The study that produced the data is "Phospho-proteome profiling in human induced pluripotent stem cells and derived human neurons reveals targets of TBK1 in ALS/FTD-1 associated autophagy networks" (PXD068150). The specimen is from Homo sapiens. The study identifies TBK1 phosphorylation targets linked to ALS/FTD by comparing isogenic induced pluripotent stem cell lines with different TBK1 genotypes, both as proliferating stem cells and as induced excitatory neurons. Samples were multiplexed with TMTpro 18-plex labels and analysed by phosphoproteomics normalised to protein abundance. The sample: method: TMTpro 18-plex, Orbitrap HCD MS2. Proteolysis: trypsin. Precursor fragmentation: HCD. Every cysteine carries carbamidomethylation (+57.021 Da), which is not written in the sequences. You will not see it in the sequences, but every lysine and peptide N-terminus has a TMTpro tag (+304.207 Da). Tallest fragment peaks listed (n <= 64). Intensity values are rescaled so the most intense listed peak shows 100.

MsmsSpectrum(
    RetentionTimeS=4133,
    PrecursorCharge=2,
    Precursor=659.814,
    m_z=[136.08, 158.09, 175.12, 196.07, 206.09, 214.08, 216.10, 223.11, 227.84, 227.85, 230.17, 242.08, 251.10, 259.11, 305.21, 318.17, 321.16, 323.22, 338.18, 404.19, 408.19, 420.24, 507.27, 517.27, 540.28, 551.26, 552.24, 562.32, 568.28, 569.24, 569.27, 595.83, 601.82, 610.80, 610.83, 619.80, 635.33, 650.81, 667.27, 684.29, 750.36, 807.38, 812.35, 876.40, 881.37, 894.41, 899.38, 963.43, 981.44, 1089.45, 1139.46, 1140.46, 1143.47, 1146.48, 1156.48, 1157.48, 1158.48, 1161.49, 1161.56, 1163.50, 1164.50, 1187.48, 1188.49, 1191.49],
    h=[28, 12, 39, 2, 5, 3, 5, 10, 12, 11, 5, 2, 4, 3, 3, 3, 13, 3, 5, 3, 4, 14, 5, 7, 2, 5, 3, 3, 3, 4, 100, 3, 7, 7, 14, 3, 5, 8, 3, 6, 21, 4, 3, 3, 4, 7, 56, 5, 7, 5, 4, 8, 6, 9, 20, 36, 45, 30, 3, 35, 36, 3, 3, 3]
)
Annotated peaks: [(175.12, "y_1"), (338.18, "y_2"), (569.27, "y_5"), (684.29, "y_6"), (812.35, "y_7"), (899.38, "y_8"), (420.24, "b_1"), (507.27, "b_2"), (635.33, "b_3"), (750.36, "b_4"), (807.38, "b_5"), (894.41, "b_6"), (981.44, "b_7"), (158.09, "y_1-NH3"), (321.16, "y_2-NH3"), (408.19, "y_3-NH3"), (551.26, "y_5-H2O"), (552.24, "y_5-NH3"), (667.27, "y_6-NH3"), (881.37, "y_8-H2O"), (876.40, "b_6-H2O"), (963.43, "b_7-H2O"), (650.81, "parent-H2O(2+)"), (216.10, "int. SQ"), (223.11, "int. SY-CO"), (251.10, "int. SY"), (136.08, "immonium Y"), (305.21, "whole tag")]
Leading candidate: DSQDGSSYR (prob. 99%)
Mods: only the fixed ones
Monoisotopic mass: 1317.6122 Da
Bonds covered: 8 of 8
From protein: LIM and SH3 domain protein 1 (LASP1, Q14847)
Protein positions: 145-153
Protein's organism: Homo sapiens